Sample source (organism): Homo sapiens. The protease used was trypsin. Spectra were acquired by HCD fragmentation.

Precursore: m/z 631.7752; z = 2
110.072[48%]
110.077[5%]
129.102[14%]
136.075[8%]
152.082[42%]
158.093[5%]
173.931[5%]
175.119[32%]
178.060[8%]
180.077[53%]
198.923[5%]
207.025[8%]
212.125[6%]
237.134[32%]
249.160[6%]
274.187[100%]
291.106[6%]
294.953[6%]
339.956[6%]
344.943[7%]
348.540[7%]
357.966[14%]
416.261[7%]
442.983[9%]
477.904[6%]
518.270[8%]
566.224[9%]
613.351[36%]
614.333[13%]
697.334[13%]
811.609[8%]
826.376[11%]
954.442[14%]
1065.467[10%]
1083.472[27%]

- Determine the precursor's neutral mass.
  With 1.00728 as the proton mass, (m/z − 1.00728) × 2 = 1261.536 Da.

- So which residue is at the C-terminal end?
  Arginine (R).

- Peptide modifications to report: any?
  Yes, the peptide bears acetylation on the N-terminus.

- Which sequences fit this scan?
  [+42.0106]-HEQEYMEVR (99%)

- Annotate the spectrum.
  y1 at 175.12 | y2 at 274.19 | y5 at 697.33 | y6 at 826.38 | y7 at 954.44 | y8 at 1083.47 | b1 at 180.08 | b4 at 566.22 | y1-NH3 at 158.09 | y8-H2O at 1065.47 | b2-H2O at 291.11 | a1 at 152.08 | Imm-H at 110.07 | Imm-Y at 136.08

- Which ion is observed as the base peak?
  The ion observed at m/z 274.187 is y2. It represents the last 2 residues (VR), charge 1+.

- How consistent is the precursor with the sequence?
  Expected m/z 631.7771; deviation -3.1 ppm.